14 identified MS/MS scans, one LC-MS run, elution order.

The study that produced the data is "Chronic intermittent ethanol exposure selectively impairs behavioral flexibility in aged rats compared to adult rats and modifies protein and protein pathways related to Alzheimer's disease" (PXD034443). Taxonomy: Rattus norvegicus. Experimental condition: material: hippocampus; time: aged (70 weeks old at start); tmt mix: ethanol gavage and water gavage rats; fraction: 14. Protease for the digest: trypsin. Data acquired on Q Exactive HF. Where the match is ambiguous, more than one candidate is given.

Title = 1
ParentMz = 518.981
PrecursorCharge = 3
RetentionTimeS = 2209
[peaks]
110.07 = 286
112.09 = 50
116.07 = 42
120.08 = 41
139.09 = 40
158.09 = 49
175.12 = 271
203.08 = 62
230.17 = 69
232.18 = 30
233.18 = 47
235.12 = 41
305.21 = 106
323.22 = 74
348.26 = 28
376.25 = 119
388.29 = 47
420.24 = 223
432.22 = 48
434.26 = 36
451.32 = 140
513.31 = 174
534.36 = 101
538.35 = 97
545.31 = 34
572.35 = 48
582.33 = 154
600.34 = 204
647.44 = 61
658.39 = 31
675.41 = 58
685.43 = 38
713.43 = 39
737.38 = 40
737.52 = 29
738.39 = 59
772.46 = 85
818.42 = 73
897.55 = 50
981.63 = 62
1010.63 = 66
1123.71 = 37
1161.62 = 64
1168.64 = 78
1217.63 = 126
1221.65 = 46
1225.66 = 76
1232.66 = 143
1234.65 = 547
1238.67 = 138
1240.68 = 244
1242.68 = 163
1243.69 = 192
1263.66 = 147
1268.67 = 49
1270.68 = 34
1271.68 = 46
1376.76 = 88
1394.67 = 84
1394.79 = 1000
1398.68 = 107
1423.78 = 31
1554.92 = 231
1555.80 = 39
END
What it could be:
#1 [+304.2071]-K[+304.2071]C[+57.0215]LIAGER, 90%
PTMs: a TMTpro tag on the N-terminus, a TMTpro tag on K1 and carbamidomethylation on C2; Calculated monoisotopic mass: 1553.9209 Da; Protein's organism: Rattus norvegicus; Residues whose order the peaks leave open: A5-E7
Fragment annotation:
* 112.09 = imm(R-17)
* 158.09 = y1-17
* 175.12 = y1
* 305.21 = cleaved tag
* 432.22 = y4
* 513.31 = parent-17(3+)
* 545.31 = y5
* 658.39 = y6
* 737.52 = b1
* 818.42 = y7
* 897.55 = b2
* 1010.63 = b3
* 1123.71 = b4
* 1554.92 = parent

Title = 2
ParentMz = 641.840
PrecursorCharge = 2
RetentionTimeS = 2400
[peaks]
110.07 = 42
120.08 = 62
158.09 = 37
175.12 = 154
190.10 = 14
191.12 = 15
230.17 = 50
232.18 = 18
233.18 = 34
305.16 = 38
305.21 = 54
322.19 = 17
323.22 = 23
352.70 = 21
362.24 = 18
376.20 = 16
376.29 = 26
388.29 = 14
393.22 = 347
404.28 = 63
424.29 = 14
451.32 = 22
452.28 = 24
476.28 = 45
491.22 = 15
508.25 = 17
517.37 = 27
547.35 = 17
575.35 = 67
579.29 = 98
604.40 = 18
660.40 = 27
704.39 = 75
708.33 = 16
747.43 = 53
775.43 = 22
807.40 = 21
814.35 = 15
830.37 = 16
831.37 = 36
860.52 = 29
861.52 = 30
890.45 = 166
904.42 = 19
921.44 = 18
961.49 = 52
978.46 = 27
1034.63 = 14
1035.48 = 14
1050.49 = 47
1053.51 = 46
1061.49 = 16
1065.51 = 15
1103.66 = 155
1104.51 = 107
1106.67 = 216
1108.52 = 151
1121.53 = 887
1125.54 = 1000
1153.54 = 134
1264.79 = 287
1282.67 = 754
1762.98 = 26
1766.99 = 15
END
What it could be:
#1 [+304.2071]-GNVEADAFR, 99%
PTMs: a TMTpro tag on the N-terminus; Calculated monoisotopic mass: 1281.6638 Da; Protein's organism: Rattus norvegicus; Residues whose order the peaks leave open: none
Fragment annotation:
* 120.08 = imm(F)
* 158.09 = y1-17
* 175.12 = y1
* 305.16 = y2-17
* 305.21 = cleaved tag
* 322.19 = y2
* 362.24 = b1
* 376.20 = y3-17
* 393.22 = y3
* 476.28 = b2
* 491.22 = y4-17
* 508.25 = y4
* 547.35 = a3
* 575.35 = b3
* 579.29 = y5
* 704.39 = b4
* 708.33 = y6
* 747.43 = a5
* 775.43 = b5
* 807.40 = y7
* 890.45 = b6
* 904.42 = y8-17
* 921.44 = y8
* 961.49 = b7
* 1282.67 = parent

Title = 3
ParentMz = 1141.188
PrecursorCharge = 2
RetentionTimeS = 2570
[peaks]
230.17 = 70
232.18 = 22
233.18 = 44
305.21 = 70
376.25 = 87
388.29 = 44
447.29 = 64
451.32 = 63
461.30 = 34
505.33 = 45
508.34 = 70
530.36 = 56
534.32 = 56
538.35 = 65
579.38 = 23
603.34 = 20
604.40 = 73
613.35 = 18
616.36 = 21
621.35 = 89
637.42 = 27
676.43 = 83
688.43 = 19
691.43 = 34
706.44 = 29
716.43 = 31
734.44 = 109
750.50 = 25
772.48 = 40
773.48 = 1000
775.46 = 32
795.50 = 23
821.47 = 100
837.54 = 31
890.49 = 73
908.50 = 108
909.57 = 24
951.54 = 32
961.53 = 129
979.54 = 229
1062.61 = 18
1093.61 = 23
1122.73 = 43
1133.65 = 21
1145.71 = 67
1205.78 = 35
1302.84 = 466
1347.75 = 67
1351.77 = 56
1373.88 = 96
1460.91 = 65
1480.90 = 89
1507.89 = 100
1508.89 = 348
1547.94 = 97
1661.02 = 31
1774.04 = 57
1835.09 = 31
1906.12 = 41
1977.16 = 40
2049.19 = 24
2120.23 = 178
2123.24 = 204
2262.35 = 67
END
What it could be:
#1 [+304.2071]-AASSISSAPK[+304.2071]PPAGK[+304.2071], 99%
PTMs: a TMTpro tag on the N-terminus, a TMTpro tag on K10 and a TMTpro tag on K15; Calculated monoisotopic mass: 2280.3623 Da; Protein's organism: Rattus norvegicus; Residues whose order the peaks leave open: none
Fragment annotation:
* 305.21 = cleaved tag
* 376.25 = b1
* 447.29 = b2
* 451.32 = y1
* 508.34 = y2
* 530.36 = PK[+304.2071] internal
* 534.32 = b3
* 579.38 = y3
* 603.34 = b4-18
* 621.35 = b4
* 676.43 = y4
* 688.43 = SAPK[+304.2071] internal
* 706.44 = a5
* 716.43 = b5-18
* 734.44 = b5
* 773.48 = y5
* 795.50 = PK[+304.2071]PPA internal
* 821.47 = b6
* 890.49 = b7-18
* 908.50 = b7
* 951.54 = a8
* 961.53 = b8-18
* 979.54 = b8
* 1205.78 = y6
* 1302.84 = y7
* 1373.88 = y8
* 1460.91 = y9
* 1480.90 = a10
* 1508.89 = b10
* 1547.94 = y10
* 1661.02 = y11
* 1774.04 = b13
* 1835.09 = y13
* 1906.12 = y14

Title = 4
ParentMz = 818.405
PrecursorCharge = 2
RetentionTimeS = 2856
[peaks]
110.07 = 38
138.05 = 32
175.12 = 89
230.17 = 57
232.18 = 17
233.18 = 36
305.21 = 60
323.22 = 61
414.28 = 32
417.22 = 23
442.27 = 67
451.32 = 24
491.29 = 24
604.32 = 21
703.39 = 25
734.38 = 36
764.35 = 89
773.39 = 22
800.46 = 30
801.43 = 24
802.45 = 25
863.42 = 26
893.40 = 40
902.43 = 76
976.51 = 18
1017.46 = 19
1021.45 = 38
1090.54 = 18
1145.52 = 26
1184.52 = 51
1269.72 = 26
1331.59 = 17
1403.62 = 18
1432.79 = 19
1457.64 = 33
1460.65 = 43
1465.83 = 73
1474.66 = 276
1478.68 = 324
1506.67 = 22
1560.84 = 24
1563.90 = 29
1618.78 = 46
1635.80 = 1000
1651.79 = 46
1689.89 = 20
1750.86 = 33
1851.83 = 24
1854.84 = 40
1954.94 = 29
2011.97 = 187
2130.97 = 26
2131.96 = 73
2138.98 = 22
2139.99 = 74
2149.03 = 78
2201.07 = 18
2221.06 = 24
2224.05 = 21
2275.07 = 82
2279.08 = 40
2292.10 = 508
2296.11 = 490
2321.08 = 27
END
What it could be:
#1 [+304.2071]-WQDELNEQNR, 90%
PTMs: a TMTpro tag on the N-terminus; Calculated monoisotopic mass: 1634.7973 Da; Protein's organism: Rattus norvegicus; Residues whose order the peaks leave open: Q8-N9
Fragment annotation:
* 175.12 = y1
* 305.21 = cleaved tag
* 417.22 = y3
* 491.29 = b1
* 734.38 = b3
* 773.39 = y6
* 863.42 = b4
* 902.43 = y7
* 976.51 = b5
* 1017.46 = y8
* 1090.54 = b6
* 1145.52 = y9
* 1635.80 = parent

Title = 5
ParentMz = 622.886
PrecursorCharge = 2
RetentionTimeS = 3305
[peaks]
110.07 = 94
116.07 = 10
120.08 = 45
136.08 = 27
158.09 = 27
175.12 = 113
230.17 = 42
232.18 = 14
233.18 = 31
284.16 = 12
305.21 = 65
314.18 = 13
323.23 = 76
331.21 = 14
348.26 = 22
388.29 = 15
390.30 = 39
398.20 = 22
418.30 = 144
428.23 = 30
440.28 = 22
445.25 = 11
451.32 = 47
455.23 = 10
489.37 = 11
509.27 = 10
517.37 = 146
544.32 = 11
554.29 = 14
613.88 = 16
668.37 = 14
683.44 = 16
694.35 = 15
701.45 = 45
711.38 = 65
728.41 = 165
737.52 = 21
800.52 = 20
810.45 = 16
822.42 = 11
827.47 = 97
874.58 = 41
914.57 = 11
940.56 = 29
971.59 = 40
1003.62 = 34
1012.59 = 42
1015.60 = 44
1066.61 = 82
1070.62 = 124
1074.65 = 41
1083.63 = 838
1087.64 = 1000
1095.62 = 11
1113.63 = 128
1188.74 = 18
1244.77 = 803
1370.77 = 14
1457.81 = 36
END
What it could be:
#1 [+304.2071]-LVPSVNGVR, 99%
PTMs: a TMTpro tag on the N-terminus; Calculated monoisotopic mass: 1243.7573 Da; Residues whose order the peaks leave open: P3-S4
Fragment annotation:
* 158.09 = y1-17
* 175.12 = y1
* 284.16 = VPS internal
* 305.21 = cleaved tag
* 314.18 = y3-17
* 331.21 = y3
* 390.30 = a1
* 398.20 = PSVN internal
* 418.30 = b1
* 428.23 = y4-17
* 445.25 = y4
* 455.23 = PSVNG internal
* 489.37 = a2
* 517.37 = b2
* 544.32 = y5
* 554.29 = PSVNGV internal
* 613.88 = parent-18(2+)
* 683.44 = b4-18
* 701.45 = b4
* 711.38 = y7-17
* 728.41 = y7
* 800.52 = b5
* 810.45 = y8-17
* 827.47 = y8
* 914.57 = b6
* 971.59 = b7
* 1244.77 = parent

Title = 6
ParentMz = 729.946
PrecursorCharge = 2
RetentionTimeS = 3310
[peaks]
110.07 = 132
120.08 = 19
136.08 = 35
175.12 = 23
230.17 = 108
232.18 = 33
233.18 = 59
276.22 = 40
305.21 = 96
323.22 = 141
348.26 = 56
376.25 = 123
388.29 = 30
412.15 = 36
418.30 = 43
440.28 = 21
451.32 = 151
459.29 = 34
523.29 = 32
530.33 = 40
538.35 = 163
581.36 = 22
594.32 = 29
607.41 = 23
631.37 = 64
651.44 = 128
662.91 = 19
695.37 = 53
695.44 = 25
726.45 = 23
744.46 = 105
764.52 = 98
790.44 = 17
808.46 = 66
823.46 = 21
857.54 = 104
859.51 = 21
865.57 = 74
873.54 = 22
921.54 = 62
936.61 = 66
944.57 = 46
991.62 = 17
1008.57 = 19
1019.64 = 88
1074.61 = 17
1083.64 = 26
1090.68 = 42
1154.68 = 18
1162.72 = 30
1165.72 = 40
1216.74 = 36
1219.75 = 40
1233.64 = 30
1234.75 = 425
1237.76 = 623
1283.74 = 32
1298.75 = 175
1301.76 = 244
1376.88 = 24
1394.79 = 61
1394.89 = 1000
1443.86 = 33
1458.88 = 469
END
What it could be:
#1 [+304.2071]-AM[+15.9949]ATLLSK[+304.2071], 99%
PTMs: a TMTpro tag on the N-terminus, oxidation on M2 and a TMTpro tag on K8; Calculated monoisotopic mass: 1457.8773 Da; Residues whose order the peaks leave open: none
Fragment annotation:
* 305.21 = cleaved tag
* 348.26 = a1
* 376.25 = b1
* 451.32 = y1
* 459.29 = b2-64
* 523.29 = b2
* 530.33 = b3-64
* 538.35 = y2
* 594.32 = b3
* 631.37 = b4-64
* 651.44 = y3
* 695.37 = b4
* 744.46 = b5-64
* 764.52 = y4
* 790.44 = b5-18
* 808.46 = b5
* 857.54 = b6-64
* 865.57 = y5
* 921.54 = b6
* 936.61 = y6
* 944.57 = b7-64
* 1008.57 = b7
* 1019.64 = y7-64
* 1083.64 = y7
* 1458.88 = parent

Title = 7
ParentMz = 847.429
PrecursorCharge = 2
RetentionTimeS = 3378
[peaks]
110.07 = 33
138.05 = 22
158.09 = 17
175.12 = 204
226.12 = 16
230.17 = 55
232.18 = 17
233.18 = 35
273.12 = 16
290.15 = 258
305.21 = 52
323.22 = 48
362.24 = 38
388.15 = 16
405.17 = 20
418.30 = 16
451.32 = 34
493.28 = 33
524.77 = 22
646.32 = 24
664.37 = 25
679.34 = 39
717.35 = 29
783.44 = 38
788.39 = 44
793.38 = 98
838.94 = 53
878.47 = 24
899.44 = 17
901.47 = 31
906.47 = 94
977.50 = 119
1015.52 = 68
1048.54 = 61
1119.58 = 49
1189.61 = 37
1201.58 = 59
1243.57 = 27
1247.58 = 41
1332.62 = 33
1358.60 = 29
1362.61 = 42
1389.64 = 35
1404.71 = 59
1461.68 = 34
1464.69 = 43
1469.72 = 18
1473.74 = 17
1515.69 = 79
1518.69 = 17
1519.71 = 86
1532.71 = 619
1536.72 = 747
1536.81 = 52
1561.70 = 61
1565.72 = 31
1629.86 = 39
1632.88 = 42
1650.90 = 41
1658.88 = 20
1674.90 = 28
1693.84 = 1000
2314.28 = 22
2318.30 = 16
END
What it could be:
#1 [+304.2071]-GMGENLAAAAVDDR, 99%
PTMs: a TMTpro tag on the N-terminus; Calculated monoisotopic mass: 1692.8426 Da; Residues whose order the peaks leave open: G3-E4, A10-V11
Fragment annotation:
* 158.09 = y1-17
* 175.12 = y1
* 273.12 = y2-17
* 290.15 = y2
* 305.21 = cleaved tag
* 362.24 = b1
* 388.15 = y3-17
* 405.17 = y3
* 493.28 = b2
* 646.32 = y6
* 679.34 = b4
* 717.35 = y7
* 788.39 = y8
* 793.38 = b5
* 878.47 = a6
* 901.47 = y9
* 906.47 = b6
* 977.50 = b7
* 1015.52 = y10
* 1048.54 = b8
* 1119.58 = b9
* 1201.58 = y12
* 1332.62 = y13
* 1404.71 = b12
* 1693.84 = parent

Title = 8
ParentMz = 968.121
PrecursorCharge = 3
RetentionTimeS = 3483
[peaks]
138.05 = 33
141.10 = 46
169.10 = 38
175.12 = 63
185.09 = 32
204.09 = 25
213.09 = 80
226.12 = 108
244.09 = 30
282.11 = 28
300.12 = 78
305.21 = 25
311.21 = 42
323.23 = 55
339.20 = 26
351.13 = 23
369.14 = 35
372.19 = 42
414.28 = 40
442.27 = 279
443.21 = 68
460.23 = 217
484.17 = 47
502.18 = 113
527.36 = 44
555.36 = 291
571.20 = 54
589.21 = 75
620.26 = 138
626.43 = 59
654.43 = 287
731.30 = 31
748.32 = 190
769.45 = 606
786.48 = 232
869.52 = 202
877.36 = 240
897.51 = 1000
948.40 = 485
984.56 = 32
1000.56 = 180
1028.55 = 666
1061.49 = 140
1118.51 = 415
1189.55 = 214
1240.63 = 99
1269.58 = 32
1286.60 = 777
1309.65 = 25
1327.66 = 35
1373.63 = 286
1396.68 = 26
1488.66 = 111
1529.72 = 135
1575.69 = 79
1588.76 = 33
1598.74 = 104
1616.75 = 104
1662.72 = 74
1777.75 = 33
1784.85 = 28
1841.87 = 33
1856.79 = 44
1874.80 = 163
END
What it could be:
#1 [+304.2071]-HLVDQMPDSSDSPAGLAEQC[+57.0215]PGMR, 99%
PTMs: a TMTpro tag on the N-terminus and carbamidomethylation on C20; Calculated monoisotopic mass: 2901.3380 Da; Protein's organism: Rattus norvegicus; Residues whose order the peaks leave open: P21-M23
Fragment annotation:
* 141.10 = PA-28 internal
* 169.10 = PA internal
* 175.12 = y1
* 185.09 = SP internal
* 213.09 = PD internal
* 226.12 = PAG internal
* 244.09 = DQ internal
* 282.11 = PDS-18 internal
* 300.12 = PDS internal
* 305.21 = cleaved tag
* 339.20 = PAGL internal
* 414.28 = a1
* 442.27 = b1
* 443.21 = y4-17
* 460.23 = y4
* 502.18 = PDSSD internal
* 527.36 = a2
* 555.36 = b2
* 589.21 = PDSSDS internal
* 620.26 = y5
* 626.43 = a3
* 654.43 = b3
* 731.30 = y6-17
* 748.32 = y6
* 769.45 = b4
* 869.52 = a5
* 877.36 = y7
* 897.51 = b5
* 948.40 = y8
* 1000.56 = a6
* 1028.55 = b6
* 1061.49 = y9
* 1118.51 = y10
* 1189.55 = y11
* 1240.63 = b8
* 1269.58 = y12-17
* 1286.60 = y12
* 1309.65 = b9-18
* 1327.66 = b9
* 1373.63 = y13
* 1396.68 = b10-18
* 1488.66 = y14
* 1529.72 = b11
* 1575.69 = y15
* 1588.76 = a12
* 1598.74 = b12-18
* 1616.75 = b12
* 1662.72 = y16
* 1777.75 = y17
* 1784.85 = b14
* 1841.87 = b15
* 1856.79 = y18-18
* 1874.80 = y18

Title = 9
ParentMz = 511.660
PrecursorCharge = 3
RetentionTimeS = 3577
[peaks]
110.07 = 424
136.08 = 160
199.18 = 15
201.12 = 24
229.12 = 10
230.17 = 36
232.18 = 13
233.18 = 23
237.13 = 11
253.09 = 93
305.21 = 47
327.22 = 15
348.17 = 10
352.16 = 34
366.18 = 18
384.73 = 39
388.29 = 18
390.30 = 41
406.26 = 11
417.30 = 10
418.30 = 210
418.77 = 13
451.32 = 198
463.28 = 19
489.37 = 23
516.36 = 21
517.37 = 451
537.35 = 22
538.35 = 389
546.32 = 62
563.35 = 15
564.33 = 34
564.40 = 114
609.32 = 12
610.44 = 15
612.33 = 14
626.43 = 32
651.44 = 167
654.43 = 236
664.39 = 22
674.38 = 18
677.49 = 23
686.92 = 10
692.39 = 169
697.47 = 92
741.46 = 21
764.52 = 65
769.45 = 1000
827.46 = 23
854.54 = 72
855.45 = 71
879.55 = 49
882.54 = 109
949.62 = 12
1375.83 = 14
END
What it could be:
#1 [+304.2071]-IVHDLISK[+304.2071], 99%
PTMs: a TMTpro tag on the N-terminus and a TMTpro tag on K8; Calculated monoisotopic mass: 1531.9583 Da; Residues whose order the peaks leave open: none
Fragment annotation:
* 110.07 = imm(H)
* 201.12 = IS internal
* 229.12 = DL internal
* 237.13 = VH internal
* 253.09 = HD internal
* 305.21 = cleaved tag
* 352.16 = VHD internal
* 366.18 = HDL internal
* 390.30 = a1
* 418.30 = b1
* 451.32 = y1
* 489.37 = a2
* 517.37 = b2
* 538.35 = y2
* 626.43 = a3
* 651.44 = y3
* 654.43 = b3
* 741.46 = a4
* 764.52 = y4
* 769.45 = b4
* 854.54 = a5
* 879.55 = y5
* 882.54 = b5

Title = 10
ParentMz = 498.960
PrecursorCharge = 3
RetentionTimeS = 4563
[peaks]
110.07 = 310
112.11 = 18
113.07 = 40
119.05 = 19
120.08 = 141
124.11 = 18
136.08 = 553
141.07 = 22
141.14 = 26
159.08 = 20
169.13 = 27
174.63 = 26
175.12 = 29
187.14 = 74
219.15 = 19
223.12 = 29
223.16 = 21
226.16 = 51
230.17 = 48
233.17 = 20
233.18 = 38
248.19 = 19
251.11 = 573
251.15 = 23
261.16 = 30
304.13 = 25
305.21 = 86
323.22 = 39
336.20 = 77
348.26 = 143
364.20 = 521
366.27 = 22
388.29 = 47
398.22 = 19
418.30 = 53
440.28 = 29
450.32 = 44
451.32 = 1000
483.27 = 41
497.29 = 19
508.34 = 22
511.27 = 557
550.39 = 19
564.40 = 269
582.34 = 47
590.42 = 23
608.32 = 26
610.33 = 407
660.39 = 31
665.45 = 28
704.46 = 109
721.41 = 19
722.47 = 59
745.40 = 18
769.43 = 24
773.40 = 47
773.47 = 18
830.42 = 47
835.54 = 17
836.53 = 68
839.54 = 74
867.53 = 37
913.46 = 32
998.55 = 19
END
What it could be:
#1 [+42.0106]-AHIFVYGTLK[+304.2071], 99%
PTMs: acetylation on the N-terminus and a TMTpro tag on K10; Calculated monoisotopic mass: 1493.8567 Da; Residues whose order the peaks leave open: A1-H2
Fragment annotation:
* 110.07 = imm(H)
* 120.08 = imm(F)
* 136.08 = imm(Y)
* 141.07 = GT-18 internal
* 159.08 = GT internal
* 223.12 = a2
* 223.16 = HI-28 internal
* 233.17 = IF-28 internal
* 251.11 = b2
* 251.15 = HI internal
* 261.16 = IF internal
* 305.21 = cleaved tag
* 336.20 = a3
* 364.20 = b3
* 398.22 = HIF internal
* 451.32 = y1
* 483.27 = a4
* 497.29 = HIFV internal
* 511.27 = b4
* 564.40 = y2
* 582.34 = a5
* 610.33 = b5
* 665.45 = y3
* 704.46 = y4-18
* 722.47 = y4
* 745.40 = a6
* 773.40 = b6
* 830.42 = b7
* 867.53 = y5-18
* 913.46 = b8-18

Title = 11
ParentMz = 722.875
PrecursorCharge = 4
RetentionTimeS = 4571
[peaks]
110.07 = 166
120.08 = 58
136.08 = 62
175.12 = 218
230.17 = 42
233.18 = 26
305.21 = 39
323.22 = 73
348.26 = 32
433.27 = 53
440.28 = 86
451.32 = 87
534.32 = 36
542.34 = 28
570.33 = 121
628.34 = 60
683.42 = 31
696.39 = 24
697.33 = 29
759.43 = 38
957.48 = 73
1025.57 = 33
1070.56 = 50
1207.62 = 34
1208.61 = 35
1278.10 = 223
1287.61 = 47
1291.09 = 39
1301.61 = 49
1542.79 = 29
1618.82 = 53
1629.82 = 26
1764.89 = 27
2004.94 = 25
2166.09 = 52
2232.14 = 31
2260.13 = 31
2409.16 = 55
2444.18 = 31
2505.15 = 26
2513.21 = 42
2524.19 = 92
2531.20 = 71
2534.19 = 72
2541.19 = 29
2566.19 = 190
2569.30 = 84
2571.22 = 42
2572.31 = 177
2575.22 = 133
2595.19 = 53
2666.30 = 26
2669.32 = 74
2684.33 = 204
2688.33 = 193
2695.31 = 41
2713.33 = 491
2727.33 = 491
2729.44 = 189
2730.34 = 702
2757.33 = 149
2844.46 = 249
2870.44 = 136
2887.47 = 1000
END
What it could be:
#1 [+304.2071]-QHILNDMNPSNLHLFISAYNSR, 90%
PTMs: a TMTpro tag on the N-terminus; Calculated monoisotopic mass: 2887.4724 Da; Residues whose order the peaks leave open: L4-D6, M7-L12, F15-I16, S17-S21
Fragment annotation:
* 110.07 = imm(H)
* 120.08 = imm(F)
* 136.08 = imm(Y)
* 175.12 = y1
* 305.21 = cleaved tag
* 433.27 = b1
* 542.34 = a2
* 570.33 = b2
* 683.42 = b3
* 697.33 = y6
* 957.48 = y8
* 1025.57 = b6
* 1070.56 = y9
* 1207.62 = y10

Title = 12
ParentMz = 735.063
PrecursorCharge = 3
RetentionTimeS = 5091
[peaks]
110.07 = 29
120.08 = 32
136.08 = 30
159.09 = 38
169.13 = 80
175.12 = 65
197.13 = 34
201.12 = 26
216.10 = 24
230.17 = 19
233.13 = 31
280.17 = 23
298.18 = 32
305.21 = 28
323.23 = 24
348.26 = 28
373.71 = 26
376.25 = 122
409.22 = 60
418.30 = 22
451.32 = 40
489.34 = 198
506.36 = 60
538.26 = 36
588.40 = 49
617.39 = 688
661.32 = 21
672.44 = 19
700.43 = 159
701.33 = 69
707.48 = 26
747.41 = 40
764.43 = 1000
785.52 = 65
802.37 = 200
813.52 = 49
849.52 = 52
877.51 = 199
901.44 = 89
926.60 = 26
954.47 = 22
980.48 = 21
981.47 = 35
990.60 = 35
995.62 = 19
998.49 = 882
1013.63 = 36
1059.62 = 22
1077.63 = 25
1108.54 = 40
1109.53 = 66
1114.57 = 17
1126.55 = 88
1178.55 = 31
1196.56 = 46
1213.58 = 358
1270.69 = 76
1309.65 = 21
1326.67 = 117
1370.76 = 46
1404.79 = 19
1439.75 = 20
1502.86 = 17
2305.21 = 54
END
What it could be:
#1 [+304.2071]-ALQM[+15.9949]ILSQPVTYEAYR, 99%
PTMs: a TMTpro tag on the N-terminus and oxidation on M4; Calculated monoisotopic mass: 2202.1679 Da; Residues whose order the peaks leave open: A14-Y15
Fragment annotation:
* 136.08 = imm(Y)
* 169.13 = PV-28 internal
* 175.12 = y1
* 197.13 = PV internal
* 201.12 = LS internal
* 216.10 = SQ internal
* 280.17 = PVT-18 internal
* 298.18 = PVT internal
* 305.21 = cleaved tag
* 348.26 = a1
* 376.25 = b1
* 409.22 = y3
* 489.34 = b2
* 538.26 = y4
* 617.39 = b3
* 661.32 = PVTYEA internal
* 700.43 = b4-64
* 701.33 = y5
* 747.41 = b4-17
* 764.43 = b4
* 802.37 = y6
* 813.52 = b5-64
* 849.52 = a5
* 877.51 = b5
* 901.44 = y7
* 926.60 = b6-64
* 980.48 = y8-18
* 981.47 = y8-17
* 990.60 = b6
* 998.49 = y8
* 1013.63 = b7-64
* 1059.62 = b7-18
* 1077.63 = b7
* 1108.54 = y9-18
* 1109.53 = y9-17
* 1126.55 = y9
* 1196.56 = y10-17
* 1213.58 = y10
* 1309.65 = y11-17
* 1326.67 = y11
* 1439.75 = y12
* 1502.86 = b11

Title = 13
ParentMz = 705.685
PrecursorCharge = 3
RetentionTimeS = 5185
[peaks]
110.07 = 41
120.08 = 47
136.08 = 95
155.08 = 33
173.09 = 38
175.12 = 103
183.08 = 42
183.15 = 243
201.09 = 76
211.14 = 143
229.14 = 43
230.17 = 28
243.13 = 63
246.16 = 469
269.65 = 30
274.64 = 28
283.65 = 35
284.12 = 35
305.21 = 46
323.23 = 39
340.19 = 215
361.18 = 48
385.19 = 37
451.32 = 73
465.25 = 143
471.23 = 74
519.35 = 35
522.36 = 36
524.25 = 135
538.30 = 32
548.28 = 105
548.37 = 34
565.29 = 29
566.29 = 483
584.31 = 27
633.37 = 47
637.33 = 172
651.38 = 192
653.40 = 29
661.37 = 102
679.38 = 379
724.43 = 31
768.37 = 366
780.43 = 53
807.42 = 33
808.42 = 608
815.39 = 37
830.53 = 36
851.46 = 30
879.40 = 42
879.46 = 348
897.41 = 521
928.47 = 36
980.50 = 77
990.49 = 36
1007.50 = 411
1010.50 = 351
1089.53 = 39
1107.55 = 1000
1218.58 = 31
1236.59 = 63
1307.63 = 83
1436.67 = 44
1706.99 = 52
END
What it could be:
#1 [+304.2071]-C[+57.0215]TIEAEPLEMIYDAR, 99%
PTMs: a TMTpro tag on the N-terminus and carbamidomethylation on C1; Calculated monoisotopic mass: 2114.0349 Da; Residues whose order the peaks leave open: none
Fragment annotation:
* 136.08 = imm(Y)
* 173.09 = EA-28 internal
* 175.12 = y1
* 183.08 = EA-18 internal
* 183.15 = PL-28 internal
* 201.09 = EA internal
* 211.14 = PL internal
* 243.13 = IE internal
* 246.16 = y2
* 305.21 = cleaved tag
* 340.19 = EPL internal
* 361.18 = y3
* 465.25 = b1
* 471.23 = PLEM internal
* 524.25 = y4
* 538.30 = a2
* 548.28 = b2-18
* 566.29 = b2
* 584.31 = PLEMI internal
* 637.33 = y5
* 651.38 = a3
* 661.37 = b3-18
* 679.38 = b3
* 768.37 = y6
* 780.43 = a4
* 808.42 = b4
* 851.46 = a5
* 879.40 = y7-18
* 879.46 = b5
* 897.41 = y7
* 990.49 = b6-18
* 1010.50 = y8
* 1107.55 = y9
* 1218.58 = y10-18
* 1236.59 = y10
* 1307.63 = y11
* 1436.67 = y12

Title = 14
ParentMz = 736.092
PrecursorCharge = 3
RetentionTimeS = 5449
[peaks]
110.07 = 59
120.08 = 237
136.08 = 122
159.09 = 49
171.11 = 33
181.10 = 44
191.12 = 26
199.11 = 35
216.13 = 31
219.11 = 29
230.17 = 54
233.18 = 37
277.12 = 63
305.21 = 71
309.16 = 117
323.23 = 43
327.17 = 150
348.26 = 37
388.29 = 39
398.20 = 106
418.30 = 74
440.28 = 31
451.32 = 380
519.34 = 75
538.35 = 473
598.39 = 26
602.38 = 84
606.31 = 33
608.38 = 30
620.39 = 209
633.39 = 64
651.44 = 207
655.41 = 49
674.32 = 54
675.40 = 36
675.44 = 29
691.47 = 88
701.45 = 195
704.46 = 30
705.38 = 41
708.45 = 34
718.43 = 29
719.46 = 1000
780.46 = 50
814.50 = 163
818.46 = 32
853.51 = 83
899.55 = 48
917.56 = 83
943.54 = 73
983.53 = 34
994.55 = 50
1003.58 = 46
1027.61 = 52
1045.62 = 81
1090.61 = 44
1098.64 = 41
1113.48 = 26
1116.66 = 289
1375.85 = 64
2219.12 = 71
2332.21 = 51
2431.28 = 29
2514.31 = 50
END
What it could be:
#1 [+304.2071]-LTTVPTQAFEYLSK[+304.2071], 99%
PTMs: a TMTpro tag on the N-terminus and a TMTpro tag on K14; Calculated monoisotopic mass: 2205.2542 Da; Protein's organism: Rattus norvegicus; Residues whose order the peaks leave open: P5-T6
Fragment annotation:
* 120.08 = imm(F)
* 136.08 = imm(Y)
* 171.11 = PT-28 internal
* 181.10 = PT-18 internal
* 191.12 = AF-28 internal
* 199.11 = PT internal
* 219.11 = AF internal
* 277.12 = FE internal
* 305.21 = cleaved tag
* 309.16 = PTQ-18 internal
* 327.17 = PTQ internal
* 398.20 = PTQA internal
* 418.30 = b1
* 451.32 = y1
* 519.34 = b2
* 538.35 = y2
* 602.38 = b3-18
* 620.39 = b3
* 651.44 = y3
* 674.32 = PTQAFE internal
* 691.47 = a4
* 701.45 = b4-18
* 719.46 = b4
* 814.50 = y4
* 899.55 = b6-18
* 917.56 = b6
* 943.54 = y5
* 1027.61 = b7-18
* 1045.62 = b7
* 1090.61 = y6
* 1098.64 = b8-18
* 1116.66 = b8